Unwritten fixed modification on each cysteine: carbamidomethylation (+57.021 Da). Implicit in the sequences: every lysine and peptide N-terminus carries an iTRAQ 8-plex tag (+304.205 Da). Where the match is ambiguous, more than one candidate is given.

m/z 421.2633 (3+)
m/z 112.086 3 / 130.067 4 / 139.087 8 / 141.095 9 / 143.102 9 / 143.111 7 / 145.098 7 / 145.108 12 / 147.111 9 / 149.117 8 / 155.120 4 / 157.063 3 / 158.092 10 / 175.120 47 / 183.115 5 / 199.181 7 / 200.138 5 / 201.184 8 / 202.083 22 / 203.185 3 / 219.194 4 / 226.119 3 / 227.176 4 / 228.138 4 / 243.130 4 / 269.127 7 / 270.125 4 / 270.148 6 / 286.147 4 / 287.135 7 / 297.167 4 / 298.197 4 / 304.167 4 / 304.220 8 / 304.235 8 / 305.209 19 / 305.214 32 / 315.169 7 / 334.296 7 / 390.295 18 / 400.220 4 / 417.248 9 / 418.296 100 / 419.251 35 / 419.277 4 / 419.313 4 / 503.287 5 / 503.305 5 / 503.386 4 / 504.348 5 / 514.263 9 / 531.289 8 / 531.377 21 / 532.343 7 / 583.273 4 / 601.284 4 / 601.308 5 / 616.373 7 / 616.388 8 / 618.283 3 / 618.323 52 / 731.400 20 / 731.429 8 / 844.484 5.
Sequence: IILSNLER - almost certain
Elemental formula: C49[13C]7H100N15[15N]O16
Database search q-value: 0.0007
Species: Felis catus
Matched peaks:
immonium R-NH3 112.086
y1-NH3 158.092
y1 175.120
internal-IL-CO 199.181
internal-SN 202.083
internal-IL 227.176
y2-H2O 286.147
y2-NH3 287.135
y2 304.167
cleaved tag 305.214
internal-LSN 315.169
a1 390.295
y3-NH3 400.220
y3 417.248
b1 418.296
a2 503.386
y4-NH3 514.263
y4 531.289
b2 531.377
y5-NH3 601.284
y5 618.323
y6 731.400
y7 844.484

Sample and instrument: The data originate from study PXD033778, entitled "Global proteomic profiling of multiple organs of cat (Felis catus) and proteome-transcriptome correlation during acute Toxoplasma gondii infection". The biological material was derived from Felis catus. The sample: time: 7 days post-infection. Digestion protease: trypsin. Tandem mass spectra were obtained on TripleTOF 5600.